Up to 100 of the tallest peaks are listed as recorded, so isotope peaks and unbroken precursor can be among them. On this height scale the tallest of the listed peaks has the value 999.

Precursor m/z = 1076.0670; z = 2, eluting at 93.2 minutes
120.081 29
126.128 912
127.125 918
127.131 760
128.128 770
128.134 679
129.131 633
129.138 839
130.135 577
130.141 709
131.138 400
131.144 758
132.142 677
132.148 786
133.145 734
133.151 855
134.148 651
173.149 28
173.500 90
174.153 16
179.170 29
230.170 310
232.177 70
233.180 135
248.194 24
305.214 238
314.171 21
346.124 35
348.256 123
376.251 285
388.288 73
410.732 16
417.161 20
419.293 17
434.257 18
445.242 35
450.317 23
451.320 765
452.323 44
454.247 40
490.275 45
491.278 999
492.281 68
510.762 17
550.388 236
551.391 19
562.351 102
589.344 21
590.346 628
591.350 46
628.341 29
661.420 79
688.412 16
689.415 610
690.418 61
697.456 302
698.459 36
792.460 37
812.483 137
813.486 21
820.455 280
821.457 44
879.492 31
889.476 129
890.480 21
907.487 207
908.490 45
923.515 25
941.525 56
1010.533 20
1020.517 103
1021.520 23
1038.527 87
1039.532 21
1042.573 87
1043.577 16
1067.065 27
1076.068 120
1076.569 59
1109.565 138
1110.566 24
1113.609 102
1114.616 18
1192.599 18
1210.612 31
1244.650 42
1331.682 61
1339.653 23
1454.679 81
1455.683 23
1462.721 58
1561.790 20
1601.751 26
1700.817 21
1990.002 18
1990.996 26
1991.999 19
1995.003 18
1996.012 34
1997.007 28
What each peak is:
451.320 → y1 +K(+304.21)
550.388 → y2 +V
697.456 → y3 +F
812.483 → y4 +D
941.525 → y5 +E
1042.573 → y6 +T
1113.609 → y7 +A
1244.650 → y8 +M
1331.682 → y9 +S
1462.721 → y10 +M
1561.790 → y11 +V
376.251 → b1 +(+304.21)-A
491.278 → b2 +D
590.346 → b3 +V
689.415 → b4 +V
820.455 → b5 +M
907.487 → b6 +S
1038.527 → b7 +M
1109.565 → b8 +A
1210.612 → b9 +T
1339.653 → b10 +E
1454.679 → b11 +D
1601.751 → b12 +F
1700.817 → b13 +V
923.515 → y5-H2O
889.476 → b6-H2O
1020.517 → b7-H2O
1192.599 → b9-H2O
348.256 → a1
562.351 → a3
661.420 → a4
792.460 → a5
879.492 → a6
1010.533 → a7
1067.065 → parent-H2O^2+
1076.068 → parent^2+
314.171 → int DVV
346.124 → int TED
417.161 → int ATED
120.081 → immonium F
305.214 → cleaved tag
126.128 → tag reporter
127.125 → tag reporter
127.131 → tag reporter
128.128 → tag reporter
128.134 → tag reporter
129.131 → tag reporter
129.138 → tag reporter
130.135 → tag reporter
130.141 → tag reporter
131.138 → tag reporter
131.144 → tag reporter
132.142 → tag reporter
132.148 → tag reporter
133.145 → tag reporter
133.151 → tag reporter
134.148 → tag reporter
452.323 → y1 isotope
492.281 → b2 isotope
551.391 → y2 isotope
591.350 → b3 isotope
690.418 → b4 isotope
698.459 → y3 isotope
813.486 → y4 isotope
821.457 → b5 isotope
890.480 → b6-H2O isotope
908.490 → b6 isotope
1021.520 → b7-H2O isotope
1039.532 → b7 isotope
1043.577 → y6 isotope
1076.569 → parent^2+ isotope
1110.566 → b8 isotope
1114.616 → y7 isotope
1455.683 → b11 isotope
Match: (+304.21)-ADVVMSMATEDFVK(+304.21) (prob. 99%)
Intensity explained: 94%; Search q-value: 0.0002; Observed mass: 2150.119 Da

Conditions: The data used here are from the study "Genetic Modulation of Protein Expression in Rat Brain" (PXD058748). Sample species: Rattus norvegicus. Sample details: material: whole brain. The protein sample was treated with trypsin for digestion. Setup: Orbitrap Fusion, HCD.